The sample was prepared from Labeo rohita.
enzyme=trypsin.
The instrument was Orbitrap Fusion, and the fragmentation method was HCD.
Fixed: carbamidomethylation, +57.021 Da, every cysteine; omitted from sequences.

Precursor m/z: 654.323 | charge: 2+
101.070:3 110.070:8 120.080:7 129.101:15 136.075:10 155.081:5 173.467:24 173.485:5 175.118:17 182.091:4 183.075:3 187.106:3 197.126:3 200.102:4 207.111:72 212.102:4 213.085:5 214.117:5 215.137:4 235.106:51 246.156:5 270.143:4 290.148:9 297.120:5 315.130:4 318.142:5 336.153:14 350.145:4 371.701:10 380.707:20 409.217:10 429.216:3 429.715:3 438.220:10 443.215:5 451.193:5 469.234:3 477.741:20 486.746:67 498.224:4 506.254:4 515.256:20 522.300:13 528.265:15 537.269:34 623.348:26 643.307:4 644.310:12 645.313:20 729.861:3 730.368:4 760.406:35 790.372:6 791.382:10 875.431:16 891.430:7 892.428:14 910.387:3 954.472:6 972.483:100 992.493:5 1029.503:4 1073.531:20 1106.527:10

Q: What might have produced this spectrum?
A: SFTPDHTIYAR
Assignment confidence: near certain, 99%

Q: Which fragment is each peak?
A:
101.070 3 ?
110.070 8 imm. H
120.080 7 imm. F
129.101 15 ?
136.075 10 imm. Y
155.081 5 ?
173.467 24 ?
173.485 5 ?
175.118 17 y1
182.091 4 ?
183.075 3 ?
187.106 3 ?
197.126 3 int TI-H2O
200.102 4 ?
207.111 72 a2
212.102 4 ?
213.085 5 int PD
214.117 5 ?
215.137 4 int TI
235.106 51 b2
246.156 5 y2
270.143 4 ?
290.148 9 ?
297.120 5 ?
315.130 4 ?
318.142 5 b3-H2O
336.153 14 b3
350.145 4 int PDH
371.701 10 y6-H2O^2
380.707 20 y6^2
409.217 10 y3
429.216 3 y7-H2O^2
429.715 3 ?
438.220 10 y7^2
443.215 5 ?
451.193 5 int TPDH
469.234 3 ?
477.741 20 y8-H2O^2
486.746 67 y8^2
498.224 4 ?
506.254 4 ?
515.256 20 ?
522.300 13 y4
528.265 15 y9-H2O^2
537.269 34 y9^2
623.348 26 y5
643.307 4 ?
644.310 12 ?
645.313 20 prec-H2O^2
729.861 3 ?
730.368 4 ?
760.406 35 y6
790.372 6 ?
791.382 10 ?
875.431 16 y7
891.430 7 ?
892.428 14 ?
910.387 3 ?
954.472 6 y8-H2O
972.483 100 y8
992.493 5 ?
1029.503 4 ?
1073.531 20 y9
1106.527 10 ?
Probably co-isolated: QADVTFQPGGER, 2+, precursor 652.82. Ions: 200.102 is b2, 315.130 is b3, 515.256 is y5, 790.372 is b7, 891.430 is y8